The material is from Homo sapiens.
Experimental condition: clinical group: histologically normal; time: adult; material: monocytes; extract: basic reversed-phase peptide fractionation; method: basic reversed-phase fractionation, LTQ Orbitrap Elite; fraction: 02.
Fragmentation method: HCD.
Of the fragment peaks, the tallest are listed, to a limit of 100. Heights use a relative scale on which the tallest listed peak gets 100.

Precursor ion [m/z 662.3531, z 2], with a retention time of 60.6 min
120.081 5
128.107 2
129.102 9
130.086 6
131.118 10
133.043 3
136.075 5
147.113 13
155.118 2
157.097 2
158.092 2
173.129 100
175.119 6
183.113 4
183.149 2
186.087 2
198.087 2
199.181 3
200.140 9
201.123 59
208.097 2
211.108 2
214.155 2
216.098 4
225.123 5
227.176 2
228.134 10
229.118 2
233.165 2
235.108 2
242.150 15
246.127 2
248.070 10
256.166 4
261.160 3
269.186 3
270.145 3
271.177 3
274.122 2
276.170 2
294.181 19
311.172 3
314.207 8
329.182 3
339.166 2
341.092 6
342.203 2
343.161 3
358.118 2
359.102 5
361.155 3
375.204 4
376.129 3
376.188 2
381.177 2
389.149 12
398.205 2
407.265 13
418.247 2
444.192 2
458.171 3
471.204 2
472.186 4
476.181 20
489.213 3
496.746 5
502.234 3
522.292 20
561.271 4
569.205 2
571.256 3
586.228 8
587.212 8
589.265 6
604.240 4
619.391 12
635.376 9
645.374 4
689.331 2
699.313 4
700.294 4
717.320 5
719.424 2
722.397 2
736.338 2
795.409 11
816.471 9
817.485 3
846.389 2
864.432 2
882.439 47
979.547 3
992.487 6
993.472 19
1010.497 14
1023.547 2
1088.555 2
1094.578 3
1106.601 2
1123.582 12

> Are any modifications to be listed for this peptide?
Yes, the following: carbamidomethylation on C6.

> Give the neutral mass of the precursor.
From (m/z − 1.00728) × 2 we get 1322.692 Da.

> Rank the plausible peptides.
SLLQSC(+57.02)IDLFK (confidence 99%)

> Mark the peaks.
[(120.081, "imm(F)"), (129.102, "y_1-H2O"), (130.086, "y_1-NH3"), (133.043, "imm(C(cam))"), (147.113, "y_1"), (173.129, "a_2"), (183.113, "b_2-H2O"), (198.087, "int. QS-H2O"), (199.181, "int. LL-CO"), (201.123, "b_2"), (214.155, "int. LQ-CO"), (216.098, "int. QS"), (227.176, "int. LL"), (229.118, "int. ID"), (233.165, "int. LF-CO"), (242.150, "int. LQ"), (246.127, "int. C(+57.02)I-CO"), (248.070, "int. SC(+57.02)"), (261.160, "int. LF"), (274.122, "int. C(+57.02)I"), (276.170, "y_2-H2O"), (294.181, "y_2"), (311.172, "int. LQS-H2O"), (314.207, "b_3"), (329.182, "int. LQS"), (342.203, "int. IDL"), (358.118, "int. QSC(+57.02)-H2O"), (361.155, "int. SC(+57.02)I"), (376.129, "int. QSC(+57.02)"), (376.188, "int. DLF"), (389.149, "int. C(+57.02)ID"), (398.205, "y_6 2+"), (407.265, "y_3"), (476.181, "int. SC(+57.02)ID"), (489.213, "int. LQSC(+57.02)"), (496.746, "y_8-H2O 2+"), (502.234, "int. C(+57.02)IDL"), (522.292, "y_4"), (635.376, "y_5"), (689.331, "b_6"), (795.409, "y_6"), (864.432, "y_7-H2O"), (882.439, "y_7"), (992.487, "y_8-H2O"), (993.472, "y_8-NH3"), (1010.497, "y_8"), (1123.582, "y_9")]

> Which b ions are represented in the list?
b2, b3 and b6.

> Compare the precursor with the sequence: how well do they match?
Calculation gives m/z 662.3525, hence an error of +0.9 ppm.

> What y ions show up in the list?
y1, y2, y3, y4, y5, y6, y7, y8 and y9.

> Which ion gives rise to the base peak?
The m/z 173.129 peak is a_2, meaning the first 2 residues (SL), charge 1+, minus CO.